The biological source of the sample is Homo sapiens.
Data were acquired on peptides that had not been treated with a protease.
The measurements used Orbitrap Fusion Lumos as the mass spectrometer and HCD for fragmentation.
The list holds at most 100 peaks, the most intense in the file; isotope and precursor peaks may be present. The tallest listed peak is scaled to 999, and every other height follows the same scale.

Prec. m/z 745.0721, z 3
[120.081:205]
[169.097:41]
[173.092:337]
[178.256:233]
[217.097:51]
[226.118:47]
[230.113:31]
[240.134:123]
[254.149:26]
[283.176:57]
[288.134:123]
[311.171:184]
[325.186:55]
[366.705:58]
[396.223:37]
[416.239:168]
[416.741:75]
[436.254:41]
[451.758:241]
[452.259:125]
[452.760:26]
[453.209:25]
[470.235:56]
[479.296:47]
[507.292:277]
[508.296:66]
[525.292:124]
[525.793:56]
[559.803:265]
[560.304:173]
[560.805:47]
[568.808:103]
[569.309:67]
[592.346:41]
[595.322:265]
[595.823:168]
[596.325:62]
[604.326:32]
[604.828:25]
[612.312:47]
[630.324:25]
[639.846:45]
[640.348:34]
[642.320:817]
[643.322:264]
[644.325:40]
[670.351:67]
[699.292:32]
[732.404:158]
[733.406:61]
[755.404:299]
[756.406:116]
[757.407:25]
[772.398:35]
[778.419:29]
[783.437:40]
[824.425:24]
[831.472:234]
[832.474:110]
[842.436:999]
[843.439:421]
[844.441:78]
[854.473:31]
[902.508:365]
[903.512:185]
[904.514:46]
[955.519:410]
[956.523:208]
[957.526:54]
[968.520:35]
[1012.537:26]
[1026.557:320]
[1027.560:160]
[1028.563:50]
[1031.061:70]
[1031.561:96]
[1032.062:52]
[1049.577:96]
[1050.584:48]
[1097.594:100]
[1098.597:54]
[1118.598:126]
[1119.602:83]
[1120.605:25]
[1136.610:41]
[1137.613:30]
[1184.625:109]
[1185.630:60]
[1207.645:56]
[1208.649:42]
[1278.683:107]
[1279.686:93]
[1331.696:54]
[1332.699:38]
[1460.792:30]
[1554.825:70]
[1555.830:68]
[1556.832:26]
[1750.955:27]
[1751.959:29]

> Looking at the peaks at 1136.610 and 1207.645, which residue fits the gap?
Between the peaks lies a gap of 71.035, matching alanine (A), for which the residue mass is 71.037.

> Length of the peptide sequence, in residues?
Number of residues: 23.

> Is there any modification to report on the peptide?
No modification to report.

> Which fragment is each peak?
y(2) = 173.092, y(6) = 642.320, y(7) = 755.404, y(8) = 842.436, y(9) = 955.519, y(10) = 1026.557, y(11) = 1097.594, y(12) = 1184.625, y(13) = 1331.696, b(2) = 169.097, b(3) = 240.134, b(4) = 311.171, b(6) = 507.292, b(8) = 732.404, b(9) = 831.472, b(10) = 902.508, b(11) = 1049.577, b(12) = 1136.610, b(13) = 1207.645, b(14) = 1278.683, b(21)²⁺ = 1031.061, y(8)-H2O = 824.425, b(12)-H2O = 1118.598, b(16)-H2O = 1460.792, a(4) = 283.176, a(6) = 479.296, internal PQ = 226.118, internal SAA = 230.113, internal VPQ = 325.186, internal PQVA = 396.223, internal PAAPV = 436.254, internal PRSE = 470.235, internal PVPQVA = 592.346, internal PQVAFS = 630.324, immonium F = 120.081, b(6) iso1 = 508.296, y(6) iso1 = 643.322, y(6) iso2 = 644.325, b(8) iso1 = 733.406, y(7) iso1 = 756.406, y(7) iso2 = 757.407, b(9) iso1 = 832.474, y(8) iso1 = 843.439, y(8) iso2 = 844.441, b(10) iso1 = 903.512, b(10) iso2 = 904.514, y(9) iso1 = 956.523, y(9) iso2 = 957.526, y(10) iso1 = 1027.560, y(10) iso2 = 1028.563, b(21)²⁺ iso1 = 1031.561, b(21)²⁺ iso2 = 1032.062, b(11) iso1 = 1050.584, y(11) iso1 = 1098.597, b(12)-H2O iso1 = 1119.602, b(12)-H2O iso2 = 1120.605, b(12) iso1 = 1137.613, y(12) iso1 = 1185.630, b(13) iso1 = 1208.649, b(14) iso1 = 1279.686, y(13) iso1 = 1332.699

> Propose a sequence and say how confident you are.
1. APAAPVPQVAFSAALSLPRSEPG (probable, 85%)
2. PAAAPVPQVAFSAALSLPRSEPG (unlikely, 10%)
The peaks leave doubt about the order of one residue pair.